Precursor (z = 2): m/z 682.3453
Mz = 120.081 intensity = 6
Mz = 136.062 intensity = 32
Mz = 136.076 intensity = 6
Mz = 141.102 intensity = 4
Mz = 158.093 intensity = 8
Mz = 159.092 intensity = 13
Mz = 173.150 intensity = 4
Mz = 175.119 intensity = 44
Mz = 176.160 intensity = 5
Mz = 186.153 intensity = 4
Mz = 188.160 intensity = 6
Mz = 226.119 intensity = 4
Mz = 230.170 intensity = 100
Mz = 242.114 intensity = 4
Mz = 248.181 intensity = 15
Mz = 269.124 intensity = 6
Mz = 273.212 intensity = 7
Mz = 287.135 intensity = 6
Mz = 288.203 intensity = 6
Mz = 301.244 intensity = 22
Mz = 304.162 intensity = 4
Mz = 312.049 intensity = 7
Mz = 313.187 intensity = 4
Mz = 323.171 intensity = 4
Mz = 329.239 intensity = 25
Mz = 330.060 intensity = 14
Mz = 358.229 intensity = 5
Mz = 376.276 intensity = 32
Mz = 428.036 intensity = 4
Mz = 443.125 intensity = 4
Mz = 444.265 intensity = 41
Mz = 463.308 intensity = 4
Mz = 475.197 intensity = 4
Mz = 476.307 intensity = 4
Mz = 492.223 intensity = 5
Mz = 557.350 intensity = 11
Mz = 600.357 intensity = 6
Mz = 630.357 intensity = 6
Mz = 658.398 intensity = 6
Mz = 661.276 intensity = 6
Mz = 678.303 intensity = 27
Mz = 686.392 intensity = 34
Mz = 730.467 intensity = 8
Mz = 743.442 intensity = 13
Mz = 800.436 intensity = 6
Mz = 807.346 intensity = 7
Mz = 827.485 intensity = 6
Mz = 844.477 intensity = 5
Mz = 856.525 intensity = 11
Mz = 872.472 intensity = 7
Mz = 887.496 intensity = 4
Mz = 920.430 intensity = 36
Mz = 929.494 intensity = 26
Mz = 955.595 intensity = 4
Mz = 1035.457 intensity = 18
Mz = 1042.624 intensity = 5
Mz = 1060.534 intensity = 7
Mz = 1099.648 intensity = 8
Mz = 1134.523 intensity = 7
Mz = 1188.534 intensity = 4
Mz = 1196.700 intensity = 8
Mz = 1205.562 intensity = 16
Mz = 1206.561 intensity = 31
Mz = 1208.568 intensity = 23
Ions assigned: 175.12: y1 +R, 304.16: y2 +E, 492.22: y4 +GM, 678.30: y5 +W, 807.35: y6 +E, 920.43: y7 +I, 1035.46: y8 +D, 329.24: b1 +(+229.16)-V, 444.27: b2 +D, 557.35: b3 +I, 686.39: b4 +E, 872.47: b5 +W, 929.49: b6 +G, 1060.53: b7 +M, 158.09: y1-NH3, 287.14: y2-NH3, 475.20: y4-NH3, 661.28: y5-NH3, 301.24: a1, 658.40: a4, 844.48: a5, 159.09: imm. W, 230.17: tag ion
Peptide matches: {"(+229.16)-VDIEWGMER": "99%"}
Molecular formula: C57[13C]4H95N14[15N]O18S
Calculated mass: 1362.6805 Da
Backbone bonds with an ion: 8 of 8
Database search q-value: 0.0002
From protein: Protein suppressor of forked (su(f), P25991)
Observed mass: 1362.676 Da

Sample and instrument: The sample originates from Drosophila melanogaster. The sample: run type: fraction series; strain: w1118; material: thorax (skeletal muscle), male; mixed conditions: age 1 week and 8 weeks; fraction: 14. Digestion of the proteins employed trypsin. These are HCD spectra acquired on Orbitrap Fusion.